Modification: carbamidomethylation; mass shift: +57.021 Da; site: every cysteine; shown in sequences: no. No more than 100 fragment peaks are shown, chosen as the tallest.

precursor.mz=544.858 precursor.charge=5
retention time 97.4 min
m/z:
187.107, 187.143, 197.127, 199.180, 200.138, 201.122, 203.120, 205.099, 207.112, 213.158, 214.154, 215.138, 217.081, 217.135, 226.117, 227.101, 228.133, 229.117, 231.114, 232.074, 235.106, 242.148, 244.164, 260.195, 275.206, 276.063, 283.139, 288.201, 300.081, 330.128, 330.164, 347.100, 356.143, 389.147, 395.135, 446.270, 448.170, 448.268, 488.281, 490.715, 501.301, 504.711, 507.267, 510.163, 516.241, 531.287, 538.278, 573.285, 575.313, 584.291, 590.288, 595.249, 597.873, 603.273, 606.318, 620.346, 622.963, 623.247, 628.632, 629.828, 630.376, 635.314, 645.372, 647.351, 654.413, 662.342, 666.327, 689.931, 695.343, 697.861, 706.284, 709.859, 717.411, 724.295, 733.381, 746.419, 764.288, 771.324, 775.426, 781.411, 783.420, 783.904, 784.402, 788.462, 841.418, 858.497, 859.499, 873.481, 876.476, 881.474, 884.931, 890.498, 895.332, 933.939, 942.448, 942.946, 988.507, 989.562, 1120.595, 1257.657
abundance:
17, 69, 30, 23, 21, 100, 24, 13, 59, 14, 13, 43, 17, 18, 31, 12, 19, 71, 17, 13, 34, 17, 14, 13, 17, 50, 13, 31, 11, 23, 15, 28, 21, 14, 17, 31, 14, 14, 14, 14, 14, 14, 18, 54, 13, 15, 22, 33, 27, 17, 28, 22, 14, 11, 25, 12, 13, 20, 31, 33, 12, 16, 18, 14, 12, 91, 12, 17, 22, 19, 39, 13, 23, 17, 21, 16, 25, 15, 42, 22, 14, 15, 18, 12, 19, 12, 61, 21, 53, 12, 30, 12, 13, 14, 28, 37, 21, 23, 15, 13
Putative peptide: YACDLTLDSDTAHHMLTLSEGNKK
How sure: almost certain, 99%
Modifications: only the fixed ones
Formula: C114H182N32O41S2
Matched intensity: 38%
Backbone bonds with an ion: 20 of 23
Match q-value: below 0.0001
From protein: B30.2/SPRY domain-containing protein (LOC115570627, A0A671Y2X0)
Position in protein: 515-538
Species: Sparus aurata
Explained peaks: a_2 (207.112), b_2 (235.106), y_2 (275.206), internal-DLT (330.164), internal-ACD (347.100), internal-CDL (389.147), b_3 (395.135), y_4 (446.270), b_4 (510.163), y_5 (575.313), y_16^3 (590.288), a_5 (595.249), b_5 (623.247), y_17^3 (628.632), y_6 (662.342), y_18^3 (666.327), y_12^2 (697.861), b_6-H2O (706.284), b_6 (724.295), y_13^2 (733.381), y_7 (775.426), y_14^2 (783.904), y_14^2 M+1 (784.402), y_15^2 (841.418), y_8 (876.476), y_16^2 (884.931), y_17-NH3^2 (933.939), y_17^2 (942.448), y_17^2 M+1 (942.946), y_9 (989.562), y_10 (1120.595), y_11 (1257.657)

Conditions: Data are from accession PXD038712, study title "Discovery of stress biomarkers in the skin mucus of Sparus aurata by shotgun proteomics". Source species: Sparus aurata. Sample details: material: skin mucus; treatment: hypoxia. Digestion protease: trypsin. Mass spectrometer used: Q Exactive.